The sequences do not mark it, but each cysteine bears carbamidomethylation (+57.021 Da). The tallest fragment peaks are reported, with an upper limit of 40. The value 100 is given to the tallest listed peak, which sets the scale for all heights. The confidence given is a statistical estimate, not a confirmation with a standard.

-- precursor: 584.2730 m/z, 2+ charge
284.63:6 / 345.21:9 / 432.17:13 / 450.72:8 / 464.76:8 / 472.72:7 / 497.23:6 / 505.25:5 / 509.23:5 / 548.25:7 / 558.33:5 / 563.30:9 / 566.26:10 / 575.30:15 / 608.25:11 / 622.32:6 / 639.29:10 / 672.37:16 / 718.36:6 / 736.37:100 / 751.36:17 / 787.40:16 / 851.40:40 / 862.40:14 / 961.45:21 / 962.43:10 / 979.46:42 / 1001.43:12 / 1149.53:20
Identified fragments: 345.21: y3+ +TPK | 736.37: y6+ +PM[Oxidation]F | 851.40: y7+ +D | 979.46: y8+ +Q | 432.17: b4+ | 672.37: y6-CH4SO+ | 718.36: y6-H2O+ | 787.40: y7-CH4SO+ | 961.45: y8-H2O+ | 962.43: y8-NH3+
Sequence: STQDPM[Oxidation]FTPK (90%)
Modifications: oxidation on M6; Precursor neutral mass: 1166.531 Da; Order taken from the database: S1-T2, P5-F7, T8-K10

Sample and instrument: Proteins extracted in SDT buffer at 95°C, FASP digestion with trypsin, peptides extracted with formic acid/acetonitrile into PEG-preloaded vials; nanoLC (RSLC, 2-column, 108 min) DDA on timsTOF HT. Enzyme: trypsin. Note that the instrument was timsTOF HT.